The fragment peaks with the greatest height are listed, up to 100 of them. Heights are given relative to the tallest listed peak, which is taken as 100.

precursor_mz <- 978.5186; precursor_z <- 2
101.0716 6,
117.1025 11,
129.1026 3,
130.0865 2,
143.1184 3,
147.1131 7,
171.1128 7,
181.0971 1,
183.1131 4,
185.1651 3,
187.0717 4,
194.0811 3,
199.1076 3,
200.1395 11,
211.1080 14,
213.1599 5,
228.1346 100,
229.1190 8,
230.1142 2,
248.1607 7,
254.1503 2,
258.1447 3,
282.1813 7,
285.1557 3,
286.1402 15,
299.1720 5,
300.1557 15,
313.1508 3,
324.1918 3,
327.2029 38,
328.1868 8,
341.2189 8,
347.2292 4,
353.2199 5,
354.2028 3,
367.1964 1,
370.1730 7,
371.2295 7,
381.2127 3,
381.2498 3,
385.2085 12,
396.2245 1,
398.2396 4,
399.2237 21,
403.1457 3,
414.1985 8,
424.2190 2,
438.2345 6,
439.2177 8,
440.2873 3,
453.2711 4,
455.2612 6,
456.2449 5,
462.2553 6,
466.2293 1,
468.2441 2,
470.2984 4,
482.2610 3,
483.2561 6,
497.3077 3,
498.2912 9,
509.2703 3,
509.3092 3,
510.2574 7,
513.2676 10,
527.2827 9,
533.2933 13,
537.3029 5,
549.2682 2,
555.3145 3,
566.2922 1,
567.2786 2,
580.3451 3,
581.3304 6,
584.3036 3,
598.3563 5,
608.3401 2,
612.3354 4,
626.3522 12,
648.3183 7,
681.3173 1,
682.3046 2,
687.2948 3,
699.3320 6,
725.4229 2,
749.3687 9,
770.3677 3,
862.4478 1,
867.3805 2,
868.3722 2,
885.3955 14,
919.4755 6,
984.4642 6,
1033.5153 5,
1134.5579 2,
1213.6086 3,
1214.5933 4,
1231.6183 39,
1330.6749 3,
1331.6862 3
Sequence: VQVLDAVPTNGLTDADVTK
Posterior probability: 99%
Precursor error: +0.8 ppm
From protein: 1-acyl-sn-glycerol-3-phosphate acyltransferase beta (Agpat2, Q8K3K7)
Protein positions: 225-243
Measured neutral mass: 1955.023 Da
Order not shown by the fragments: V1-Q2
Fragment ions: 147.1131 [y1 +K] | 248.1607 [y2 +T] | 347.2292 [y3 +V] | 462.2553 [y4 +D] | 533.2933 [y5 +A] | 648.3183 [y6 +D] | 749.3687 [y7 +T] | 862.4478 [y8 +L] | 919.4755 [y9 +G] | 1033.5153 [y10 +N] | 1134.5579 [y11 +T] | 1231.6183 [y12 +P] | 1330.6749 [y13 +V] | 228.1346 [b2 +VQ] | 327.2029 [b3 +V] | 440.2873 [b4 +L] | 555.3145 [b5 +D] | 626.3522 [b6 +A] | 725.4229 [b7 +V] | 129.1026 [y1-H2O] | 130.0865 [y1-NH3] | 1213.6086 [y12-H2O] | 1214.5933 [y12-NH3] | 211.1080 [b2-NH3] | 537.3029 [b5-H2O] | 608.3401 [b6-H2O] | 200.1395 [a2] | 598.3563 [a6] | 143.1184 [internal AV-CO] | 171.1128 [internal AV] | 181.0971 [internal PT-H2O] | 185.1651 [internal VL-CO] | 187.0717 [internal DA] | 199.1076 [internal PT] | 213.1599 [internal VL] | 229.1190 [internal LD] | 285.1557 [internal NGL] | 286.1402 [internal DAV] | 300.1557 [internal LDA] | 313.1508 [internal PTN] | 328.1868 [internal VLD] | 341.2189 [internal QVL] | 370.1730 [internal PTNG] | 399.2237 [internal VLDA] | 403.1457 [internal TDAD] | 456.2449 [internal QVLD] | 483.2561 [internal PTNGL] | 584.3036 [internal PTNGLT] | 101.0716 [immonium Q] | 1331.6862 [y13 isotope]

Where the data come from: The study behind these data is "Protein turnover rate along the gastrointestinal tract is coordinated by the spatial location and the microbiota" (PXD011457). Material from Mus musculus was analysed. The sample: fraction: SAX fraction pH 11. Digestion enzyme: trypsin. Fragmentation method: HCD.